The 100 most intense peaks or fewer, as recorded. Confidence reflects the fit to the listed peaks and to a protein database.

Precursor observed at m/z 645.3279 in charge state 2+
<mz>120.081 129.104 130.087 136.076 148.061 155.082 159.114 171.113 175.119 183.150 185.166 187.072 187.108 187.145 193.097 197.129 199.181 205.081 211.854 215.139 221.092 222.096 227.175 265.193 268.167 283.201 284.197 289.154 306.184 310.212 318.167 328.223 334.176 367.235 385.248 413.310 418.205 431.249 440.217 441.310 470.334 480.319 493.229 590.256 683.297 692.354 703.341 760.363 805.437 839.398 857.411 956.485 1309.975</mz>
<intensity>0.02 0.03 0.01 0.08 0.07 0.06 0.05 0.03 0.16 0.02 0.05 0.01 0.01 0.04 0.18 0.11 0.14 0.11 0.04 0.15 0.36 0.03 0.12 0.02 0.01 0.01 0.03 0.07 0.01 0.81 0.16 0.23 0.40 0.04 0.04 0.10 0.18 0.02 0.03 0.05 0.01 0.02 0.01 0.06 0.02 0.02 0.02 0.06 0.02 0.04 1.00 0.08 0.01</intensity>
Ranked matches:
- GYIVPGLGDAGDR (confidence 99%)
Elemental formula: C56H88N16O19
Matched intensity: 69%
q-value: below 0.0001
Species: Bacillus subtilis
Fragment ions: immonium Y = 136.076; PG internal = 155.082; GL internal = 171.113; y1 = 175.119; DA internal = 187.072; a2 = 193.097; VP internal = 197.129; b2 = 221.092; b2 iso1 = 222.096; PGL internal = 268.167; a3 = 306.184; IVP internal = 310.212; b3 = 334.176; IVPG internal = 367.235; y4 = 418.205; PGLGD internal = 440.217; y6 = 590.256; y7 = 703.341; y8 = 760.363; y9-H2O = 839.398; y9 = 857.411; y10 = 956.485

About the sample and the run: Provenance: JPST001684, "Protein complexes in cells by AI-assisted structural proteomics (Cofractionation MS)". Sample species: Bacillus subtilis subsp. subtilis str. 168. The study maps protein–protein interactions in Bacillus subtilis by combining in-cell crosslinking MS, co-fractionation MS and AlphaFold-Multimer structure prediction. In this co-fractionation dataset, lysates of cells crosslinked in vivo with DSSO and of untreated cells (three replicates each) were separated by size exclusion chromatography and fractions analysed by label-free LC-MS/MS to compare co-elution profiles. Experimental condition: strain: 168. Proteolysis: trypsin. The measurements were made on Q Exactive.